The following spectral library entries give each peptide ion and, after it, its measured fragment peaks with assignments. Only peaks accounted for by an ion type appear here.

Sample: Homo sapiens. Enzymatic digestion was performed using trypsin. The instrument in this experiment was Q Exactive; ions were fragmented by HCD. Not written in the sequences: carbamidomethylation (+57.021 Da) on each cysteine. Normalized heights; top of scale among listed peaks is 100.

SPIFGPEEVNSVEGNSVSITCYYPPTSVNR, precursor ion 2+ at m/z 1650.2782
<pre>
> (289.161 4) y2
> (298.175 5) b3
> (356.144 6) int PEE
> (475.261 5) y4
> (673.361 11) y6
> (753.388 11) y7-NH3
> (770.412 100) y7
> (857.399 7) b8
> (933.474 16) y8
> (956.464 6) b9
> (1070.508 3) b10
> (1096.541 5) y9
> (1256.576 10) y10
> (1357.616 19) y11
> (1470.695 5) y12
> (1471.699 5) y12 13C
> (1557.726 19) y13
> (1656.799 5) y14
> (1657.791 5) y14 13C
> (1743.833 10) y15
> (1914.903 12) y17
> (2043.961 13) b20
> (2143.028 4) y19
> (2230.044 7) y20
> (2344.060 8) y21
> (2345.055 14) y21 13C
> (2443.151 4) y22
</pre>
How sure: secure

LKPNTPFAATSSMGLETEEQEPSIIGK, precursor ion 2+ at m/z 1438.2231
<pre>
> (204.133 11) y2
> (212.103 16) int PN
> (295.140 11) int PNT-H2O
> (298.175 12) int PSI
> (313.149 32) int PNT
> (317.217 22) y3
> (614.385 100) y6
> (743.434 13) y7
> (1000.529 11) y9
> (1230.627 15) y11
> (1309.131 14) y25-NH3²⁺
> (1317.642 23) y25²⁺
> (1359.657 13) y12
> (1429.705 15) p-NH3²⁺
> (1529.754 21) y14
> (1660.834 12) y15
> (1747.844 17) y16
> (1834.862 16) y17
> (1935.920 18) y18
> (2006.945 23) y19
> (2262.053 21) b21
> (2322.103 34) y22
</pre>
How sure: secure

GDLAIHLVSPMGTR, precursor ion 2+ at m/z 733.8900
<pre>
> (110.071 63) immonium H
> (175.118 53) y1
> (284.159 30) int VSP
> (286.139 82) b3
> (357.175 75) b4
> (499.263 36) y9²⁺
> (561.281 34) y5
> (607.315 36) b6
> (648.303 52) y6
> (747.377 86) y7
> (860.463 100) y8
> (997.522 97) y9
</pre>
How sure: secure

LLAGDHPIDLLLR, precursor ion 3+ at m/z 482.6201
<pre>
> (110.071 51) immonium H
> (175.118 21) y1
> (199.179 49) a2
> (227.174 14) b2
> (310.110 8) int GDH
> (326.169 11) int PID
> (381.149 19) int AGDH
> (479.793 9) y8-H2O²⁺
> (514.367 20) y4
> (610.337 25) y11²⁺
> (629.393 15) y5
> (666.876 10) y12²⁺
> (742.479 8) y6
> (839.528 100) y7
</pre>
How sure: secure